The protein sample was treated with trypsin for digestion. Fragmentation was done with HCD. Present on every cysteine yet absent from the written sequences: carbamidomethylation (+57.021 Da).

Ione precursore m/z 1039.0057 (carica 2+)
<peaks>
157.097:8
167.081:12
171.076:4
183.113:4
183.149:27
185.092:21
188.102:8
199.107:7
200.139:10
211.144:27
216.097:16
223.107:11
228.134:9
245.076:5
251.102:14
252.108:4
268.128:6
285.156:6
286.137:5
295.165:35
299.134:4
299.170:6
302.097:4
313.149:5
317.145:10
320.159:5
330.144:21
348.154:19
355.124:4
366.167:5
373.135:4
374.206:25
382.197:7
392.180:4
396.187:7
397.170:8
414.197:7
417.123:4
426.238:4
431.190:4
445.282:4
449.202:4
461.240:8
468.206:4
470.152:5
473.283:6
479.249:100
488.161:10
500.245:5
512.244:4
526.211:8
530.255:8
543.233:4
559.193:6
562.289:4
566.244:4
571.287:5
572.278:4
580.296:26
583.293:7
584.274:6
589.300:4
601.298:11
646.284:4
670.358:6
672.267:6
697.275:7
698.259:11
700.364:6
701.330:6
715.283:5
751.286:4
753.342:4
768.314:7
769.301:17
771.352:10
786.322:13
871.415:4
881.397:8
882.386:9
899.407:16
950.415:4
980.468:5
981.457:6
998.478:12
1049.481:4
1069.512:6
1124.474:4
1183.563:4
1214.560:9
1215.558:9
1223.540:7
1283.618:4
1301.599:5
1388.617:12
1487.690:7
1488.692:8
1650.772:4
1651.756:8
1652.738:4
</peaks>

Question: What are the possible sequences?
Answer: QVADEGDALVAGGVSQTPSYL (confident)

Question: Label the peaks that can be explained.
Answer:
157.097  int. GV
167.081  int. PS-H2O
185.092  int. PS
188.102  int. SQ-CO
199.107  int. TP
200.139  a(2)
216.097  int. SQ
223.107  int. SY-CO
228.134  b(2)
245.076  int. DE
251.102  int. SY
285.156  int. VAGG
286.137  int. VAD
295.165  y(2)
299.134  int. SQT-H2O
299.170  b(3)
302.097  int. DEG
317.145  int. SQT
330.144  int. PSY-H2O
348.154  int. PSY
373.135  int. ADEG
382.197  y(3)
396.187  b(4)-H2O
397.170  b(4)-NH3
414.197  b(4)
417.123  int. DEGD
449.202  int. TPSY
461.240  y(4)-H2O
479.249  y(4)
526.211  b(5)-NH3
543.233  b(5)
562.289  y(5)-H2O
580.296  y(5)
697.275  b(7)-H2O
698.259  b(7)-NH3
715.283  b(7)
768.314  b(8)-H2O
769.301  b(8)-NH3
786.322  b(8)
871.415  a(9)
881.397  b(9)-H2O
882.386  b(9)-NH3
899.407  b(9)
980.468  b(10)-H2O
981.457  b(10)-NH3
998.478  b(10)
1069.512  b(11)
1183.563  b(13)

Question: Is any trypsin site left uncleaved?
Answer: None.

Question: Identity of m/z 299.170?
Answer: It is b(3) at m/z 299.170: the first 3 residues (QVA), charge 1+.

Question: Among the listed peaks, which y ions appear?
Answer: y2, y3, y4 and y5.

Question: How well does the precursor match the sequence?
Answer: Computed m/z 1039.0078, giving -2.1 ppm error.